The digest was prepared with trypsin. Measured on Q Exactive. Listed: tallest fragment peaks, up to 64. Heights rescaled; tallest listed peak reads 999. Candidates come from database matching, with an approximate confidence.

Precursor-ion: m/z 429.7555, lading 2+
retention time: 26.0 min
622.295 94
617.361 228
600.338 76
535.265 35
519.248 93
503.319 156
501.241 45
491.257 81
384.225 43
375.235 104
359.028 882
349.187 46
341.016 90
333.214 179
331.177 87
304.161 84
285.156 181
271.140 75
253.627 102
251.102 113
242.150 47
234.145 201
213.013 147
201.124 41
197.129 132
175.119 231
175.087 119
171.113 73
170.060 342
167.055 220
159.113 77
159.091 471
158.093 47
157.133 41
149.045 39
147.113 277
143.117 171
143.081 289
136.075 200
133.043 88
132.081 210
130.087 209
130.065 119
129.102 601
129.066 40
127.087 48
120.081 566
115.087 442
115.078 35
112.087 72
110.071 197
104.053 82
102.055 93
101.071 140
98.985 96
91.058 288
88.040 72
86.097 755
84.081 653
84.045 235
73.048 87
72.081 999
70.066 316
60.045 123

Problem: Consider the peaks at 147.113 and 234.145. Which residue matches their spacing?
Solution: Observed 87.032, residue mass 87.032, matched to serine (S).

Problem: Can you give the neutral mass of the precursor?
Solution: 857.496 Da, from (m/z − 1.00728) × 2.

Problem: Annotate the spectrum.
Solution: Imm-S 60.045; Imm-V 72.081; Imm-K-NH3 84.081; Imm-L/I 86.097; a(2) 115.087; y(1)-H2O 129.102; y(1)-NH3 130.087; b(2) 143.081; y(1) 147.113; y(2) 234.145; b(3) 242.150; VNG internal 271.140; AVN internal 285.156; y(3) 333.214; VNGI internal 384.225; y(5) 503.319; y(6)-NH3 600.338; y(6) 617.361

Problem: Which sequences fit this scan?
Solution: AAVNGIVSK - 0.99

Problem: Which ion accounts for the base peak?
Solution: At m/z 72.081: Imm-V, corresponding to the immonium ion of valine.

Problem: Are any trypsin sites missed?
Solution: No missed sites.

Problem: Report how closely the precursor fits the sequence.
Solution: Since the calculated m/z is 429.7558, the error works out to -0.7 ppm.

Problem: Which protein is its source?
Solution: Phosphofurin acidic cluster sorting protein 2 (DPMN_088448, A0A9D4QWE5), residues 505 to 513.